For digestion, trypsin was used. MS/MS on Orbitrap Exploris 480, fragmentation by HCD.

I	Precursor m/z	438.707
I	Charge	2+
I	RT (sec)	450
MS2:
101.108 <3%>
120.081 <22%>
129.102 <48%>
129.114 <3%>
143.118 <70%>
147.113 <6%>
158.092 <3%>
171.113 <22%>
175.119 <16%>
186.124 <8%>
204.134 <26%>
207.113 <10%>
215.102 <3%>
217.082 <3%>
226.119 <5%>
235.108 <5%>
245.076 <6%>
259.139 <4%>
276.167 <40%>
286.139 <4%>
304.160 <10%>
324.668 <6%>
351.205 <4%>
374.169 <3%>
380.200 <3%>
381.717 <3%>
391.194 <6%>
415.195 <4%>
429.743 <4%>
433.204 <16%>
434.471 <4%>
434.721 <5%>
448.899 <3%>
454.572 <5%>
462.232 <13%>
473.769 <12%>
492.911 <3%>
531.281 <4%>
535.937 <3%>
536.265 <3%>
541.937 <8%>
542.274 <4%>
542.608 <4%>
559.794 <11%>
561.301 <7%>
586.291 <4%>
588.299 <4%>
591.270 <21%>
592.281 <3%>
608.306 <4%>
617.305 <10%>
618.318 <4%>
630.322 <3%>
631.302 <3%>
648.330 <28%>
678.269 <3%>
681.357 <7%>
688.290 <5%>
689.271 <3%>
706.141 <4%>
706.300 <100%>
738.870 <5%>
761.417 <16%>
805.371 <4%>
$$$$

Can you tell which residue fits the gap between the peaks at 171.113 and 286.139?
The peaks are 115.026 apart, matching aspartate (D) with residue mass 115.027.

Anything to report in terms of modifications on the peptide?
Modifications to report: none.

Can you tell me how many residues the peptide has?
The peptide is 8 residues long.

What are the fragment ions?
  175.119 y1+
  276.167 y2+
  391.194 y3+
  462.232 y4+
  591.270 y5+
  706.300 y6+
  805.371 y7+
  171.113 b2+
  286.139 b3+
  158.092 y1-NH3+
  259.139 y2-NH3+
  374.169 y3-NH3+
  688.290 y6-H2O+
  689.271 y6-NH3+
  143.118 a2+
  215.102 int. VD
  217.082 int. DT
  245.076 int. DE
  129.114 Imm-R

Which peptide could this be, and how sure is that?
AVDEADTR - very strong

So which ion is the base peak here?
m/z 706.300, ion y6+, the last 6 residues (DEADTR), charge 1+.